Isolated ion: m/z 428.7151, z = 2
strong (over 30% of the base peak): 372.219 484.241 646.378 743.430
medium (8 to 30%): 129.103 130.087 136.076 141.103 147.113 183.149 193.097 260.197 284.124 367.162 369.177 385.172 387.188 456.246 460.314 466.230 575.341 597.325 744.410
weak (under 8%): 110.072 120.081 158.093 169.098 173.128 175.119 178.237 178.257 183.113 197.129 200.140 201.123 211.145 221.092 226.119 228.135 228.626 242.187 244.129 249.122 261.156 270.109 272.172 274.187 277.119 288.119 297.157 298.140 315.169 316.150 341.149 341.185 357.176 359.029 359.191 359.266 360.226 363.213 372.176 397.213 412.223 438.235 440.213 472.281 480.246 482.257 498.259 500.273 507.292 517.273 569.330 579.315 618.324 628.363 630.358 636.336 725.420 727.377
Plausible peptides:
* GYEFVNK [90%]
Mods: none | Theoretical neutral mass: 855.4127 Da | Intensity explained: 15% | Cleavages seen: 5 of 6 | Neutral mass: 855.416 Da
Fragment ions: 120.081 = imm F; 129.103 = y1-H2O; 130.087 = y1-NH3; 136.076 = imm Y; 147.113 = y1; 193.097 = a2; 221.092 = b2; 244.129 = y2-NH3; 261.156 = y2; 360.226 = y3; 507.292 = y4; 618.324 = y5-H2O; 636.336 = y5
Apparently also in the isolation window: LPADTVIK (2+, m/z 428.76): 211.145 = b2; 260.197 = y2; 359.266 = y3; 460.314 = y4; 498.259 = b5; 575.341 = y5; 597.325 = b6; 646.378 = y6; 743.430 = y7

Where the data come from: In terms of species, the sample is from Moorella thermoacetica ATCC 39073. Conditions of this sample: strain: ATCC 39073. Protein digestion was performed with trypsin. Data were collected with HCD fragmentation on Orbitrap Fusion Lumos.